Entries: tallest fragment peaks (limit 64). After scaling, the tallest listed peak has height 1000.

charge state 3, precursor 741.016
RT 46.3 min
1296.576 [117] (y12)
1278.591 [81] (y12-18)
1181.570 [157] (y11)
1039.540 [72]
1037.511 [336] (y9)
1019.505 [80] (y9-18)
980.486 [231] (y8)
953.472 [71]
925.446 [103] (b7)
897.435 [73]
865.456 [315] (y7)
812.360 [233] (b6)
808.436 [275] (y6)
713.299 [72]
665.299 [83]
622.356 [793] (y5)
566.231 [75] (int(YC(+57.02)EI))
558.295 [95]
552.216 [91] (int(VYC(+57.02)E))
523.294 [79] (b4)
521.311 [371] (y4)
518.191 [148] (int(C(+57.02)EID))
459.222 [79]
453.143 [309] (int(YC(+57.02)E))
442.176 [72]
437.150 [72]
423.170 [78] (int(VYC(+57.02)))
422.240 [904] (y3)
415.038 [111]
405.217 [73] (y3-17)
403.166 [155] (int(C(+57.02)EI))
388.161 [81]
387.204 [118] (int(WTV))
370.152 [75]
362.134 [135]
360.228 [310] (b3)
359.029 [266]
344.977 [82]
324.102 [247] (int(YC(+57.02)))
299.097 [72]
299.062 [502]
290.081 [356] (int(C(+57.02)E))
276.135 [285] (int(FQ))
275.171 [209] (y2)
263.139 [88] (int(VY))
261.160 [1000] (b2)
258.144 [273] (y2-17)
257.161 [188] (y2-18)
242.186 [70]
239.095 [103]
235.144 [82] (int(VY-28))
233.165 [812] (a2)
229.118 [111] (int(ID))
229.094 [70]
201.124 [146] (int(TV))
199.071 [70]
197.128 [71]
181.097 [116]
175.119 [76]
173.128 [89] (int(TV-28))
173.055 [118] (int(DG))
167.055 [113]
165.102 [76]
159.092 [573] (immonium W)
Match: FLVYC(+57.02)EIDGSGN(+0.98)GWTVFQK
Probability correct: 99%
Not ruled out: none close
PTMs: carbamidomethylation on C5 and deamidation on N12
Formula: C102H145N23O31S
Share of listed intensity explained: 78%
Protein match: Fibrinogen gamma chain (FGG, A0A8D1JIK3)
Organism: Sus scrofa
Observed mass: 2220.026 Da
Stretches of unproven order: F1-L2, C5-E6, G9-S10, Q18-K19

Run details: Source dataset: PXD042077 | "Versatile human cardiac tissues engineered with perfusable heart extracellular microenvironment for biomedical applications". This one is from Sus scrofa domesticus. Decellularized porcine heart extracellular matrix (HEM) hydrogel, used as a scaffold for engineered human cardiac tissues, was profiled by bottom-up proteomics. The design tests reproducibility across production batches from one donor (A#1–A#3) and across different donor hearts (A, B, C). Proteins were cut into peptides with trypsin. Measured on Q Exactive HF (HCD).